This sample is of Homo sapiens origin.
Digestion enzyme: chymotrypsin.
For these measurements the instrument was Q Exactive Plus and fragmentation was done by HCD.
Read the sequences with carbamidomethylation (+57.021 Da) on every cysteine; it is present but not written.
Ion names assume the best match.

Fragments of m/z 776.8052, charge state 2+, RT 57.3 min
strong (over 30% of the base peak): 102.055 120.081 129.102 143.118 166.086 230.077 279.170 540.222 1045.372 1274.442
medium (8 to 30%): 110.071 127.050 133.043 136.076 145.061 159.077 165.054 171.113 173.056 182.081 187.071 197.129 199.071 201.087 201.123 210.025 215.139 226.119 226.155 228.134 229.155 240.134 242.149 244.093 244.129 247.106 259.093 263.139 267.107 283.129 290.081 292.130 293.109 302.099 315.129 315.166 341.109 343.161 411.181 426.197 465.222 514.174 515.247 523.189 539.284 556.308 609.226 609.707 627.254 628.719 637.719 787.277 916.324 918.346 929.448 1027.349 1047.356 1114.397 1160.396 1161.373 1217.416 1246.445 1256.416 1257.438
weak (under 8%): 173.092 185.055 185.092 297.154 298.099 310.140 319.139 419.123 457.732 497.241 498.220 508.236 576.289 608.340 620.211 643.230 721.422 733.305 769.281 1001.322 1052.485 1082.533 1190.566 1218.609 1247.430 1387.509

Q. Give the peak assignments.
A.
166.09  y1
279.17  y2
508.24  y5
411.18  b3
540.22  b4
627.25  b5
787.28  b6
916.32  b7
1045.37  b8
523.19  b8 2+
1160.40  b9
1217.42  b10
1274.44  b11
637.72  b11 2+
1387.51  b12
769.28  b6-H2O
1027.35  b8-H2O
514.17  b8-H2O 2+
1256.42  b11-H2O
628.72  b11-H2O 2+
1246.45  a11
228.13  internal GGL
230.08  internal N(deam)GG
302.10  internal EN(deam)G
343.16  internal N(deam)GGL
419.12  internal CEE
102.06  Imm-E
110.07  Imm-H
120.08  Imm-F
133.04  Imm-C(cam)

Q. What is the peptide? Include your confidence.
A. LCHESCEEN(deam)GGLF
Chance of being right: 99%

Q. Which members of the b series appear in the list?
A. b3, b4, b5, b6, b7, b8, b9, b10, b11 and b12.

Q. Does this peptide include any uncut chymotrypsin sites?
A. Cleavage was missed after L1 and L12, for a total of 2.

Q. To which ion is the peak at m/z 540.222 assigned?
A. The signal at m/z 540.222 is annotated b4: the first 4 residues (LCHE), charge 1+.

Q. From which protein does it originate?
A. Peroxisomal multifunctional enzyme type 2 (HSD17B4, P51659), residues 225 to 237.